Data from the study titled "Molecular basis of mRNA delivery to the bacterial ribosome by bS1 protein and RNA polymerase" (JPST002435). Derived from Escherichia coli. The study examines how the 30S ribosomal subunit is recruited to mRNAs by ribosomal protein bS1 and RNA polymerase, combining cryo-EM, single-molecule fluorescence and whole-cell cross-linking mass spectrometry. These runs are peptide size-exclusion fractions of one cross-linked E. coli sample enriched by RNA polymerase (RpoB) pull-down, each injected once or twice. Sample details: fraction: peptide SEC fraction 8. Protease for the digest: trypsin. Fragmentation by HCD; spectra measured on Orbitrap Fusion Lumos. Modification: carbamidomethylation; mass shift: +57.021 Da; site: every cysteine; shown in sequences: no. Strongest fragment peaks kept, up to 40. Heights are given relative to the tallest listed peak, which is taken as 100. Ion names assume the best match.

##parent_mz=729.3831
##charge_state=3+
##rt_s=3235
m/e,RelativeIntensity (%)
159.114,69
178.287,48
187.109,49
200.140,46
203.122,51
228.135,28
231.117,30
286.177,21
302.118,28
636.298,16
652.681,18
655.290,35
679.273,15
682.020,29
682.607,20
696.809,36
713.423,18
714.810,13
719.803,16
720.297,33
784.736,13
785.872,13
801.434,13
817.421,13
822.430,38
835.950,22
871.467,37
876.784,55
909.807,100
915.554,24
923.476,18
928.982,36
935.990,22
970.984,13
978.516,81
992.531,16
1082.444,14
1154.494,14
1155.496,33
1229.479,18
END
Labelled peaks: 915.55 (y9), 871.47 (y15++), 928.98 (y16++), 978.52 (y17++), 652.68 (y17+++), 231.12 (b2), 636.30 (b10++), 785.87 (b13++), 970.98 (b17++), 203.12 (a2)
Suggested sequence: MVVDQFREHEGEIITGVVK
Chance of being right: 90%
Modifications: none
Molecular formula: C96H156N26O30S
Precursor mass error: +3.4 ppm
Backbone bonds with an ion: 6 of 18
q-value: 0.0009
From protein: Transcription termination/antitermination protein NusA (nusA, P0AFF8)
Protein positions: 125-143
Measured neutral mass: 2185.127 Da
Residues whose order the peaks leave open: M1-V2, Q5-E10, G11-I13, I14-V17, V18-K19